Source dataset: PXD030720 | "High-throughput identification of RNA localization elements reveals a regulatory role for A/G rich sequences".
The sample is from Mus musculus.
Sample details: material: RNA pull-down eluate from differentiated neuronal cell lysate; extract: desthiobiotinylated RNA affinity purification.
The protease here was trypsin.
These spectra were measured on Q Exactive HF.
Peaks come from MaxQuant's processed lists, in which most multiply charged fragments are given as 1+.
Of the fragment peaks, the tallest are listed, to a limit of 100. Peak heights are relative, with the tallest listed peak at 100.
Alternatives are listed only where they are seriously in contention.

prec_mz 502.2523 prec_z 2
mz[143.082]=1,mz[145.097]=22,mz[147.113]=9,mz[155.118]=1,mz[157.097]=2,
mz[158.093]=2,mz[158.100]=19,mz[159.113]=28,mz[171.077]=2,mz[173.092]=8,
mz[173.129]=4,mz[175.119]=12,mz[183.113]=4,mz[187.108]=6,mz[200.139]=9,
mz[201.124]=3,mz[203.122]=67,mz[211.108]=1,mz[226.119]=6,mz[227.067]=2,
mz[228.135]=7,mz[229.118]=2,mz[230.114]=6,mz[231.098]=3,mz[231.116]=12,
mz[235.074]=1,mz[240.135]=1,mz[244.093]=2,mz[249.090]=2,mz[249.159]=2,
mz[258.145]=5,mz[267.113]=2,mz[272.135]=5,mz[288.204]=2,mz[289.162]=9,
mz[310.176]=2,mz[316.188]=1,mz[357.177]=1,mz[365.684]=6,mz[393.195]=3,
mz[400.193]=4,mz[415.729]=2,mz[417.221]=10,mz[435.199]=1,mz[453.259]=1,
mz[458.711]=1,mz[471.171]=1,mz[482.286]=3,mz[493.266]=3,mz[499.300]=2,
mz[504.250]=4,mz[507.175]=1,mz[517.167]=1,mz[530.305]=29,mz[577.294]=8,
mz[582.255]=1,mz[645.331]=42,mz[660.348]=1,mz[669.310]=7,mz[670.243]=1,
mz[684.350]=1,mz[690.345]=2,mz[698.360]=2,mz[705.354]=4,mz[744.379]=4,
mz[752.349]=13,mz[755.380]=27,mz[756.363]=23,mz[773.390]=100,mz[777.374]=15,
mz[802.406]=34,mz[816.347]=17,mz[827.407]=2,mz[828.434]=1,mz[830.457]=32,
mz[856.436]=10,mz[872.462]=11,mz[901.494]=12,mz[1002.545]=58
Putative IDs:
#1 MVQDLQNR (firm)
Formula: C40H70N14O14S; Monoisotopic mass: 1002.4917 Da; Precursor mass error: -1.6 ppm; Bonds covered: 7 of 7; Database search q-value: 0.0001; Source protein: Hyaluronan mediated motility receptor (Hmmr, Q00547); Organism: Mus musculus; Precursor neutral mass: 1002.490 Da
Assignments: 158.093 [y1-17], 175.119 [y1], 200.139 [int VQ-28], 201.124 [int DL-28], 203.122 [a2], 228.135 [int VQ], 229.118 [int DL], 231.116 [b2], 244.093 [int QD], 272.135 [y2-17], 289.162 [y2], 357.177 [int QDL], 400.193 [y3-17], 417.221 [y3], 530.305 [y4], 645.331 [y5], 755.380 [y6-18], 756.363 [y6-17], 773.390 [y6], 872.462 [y7]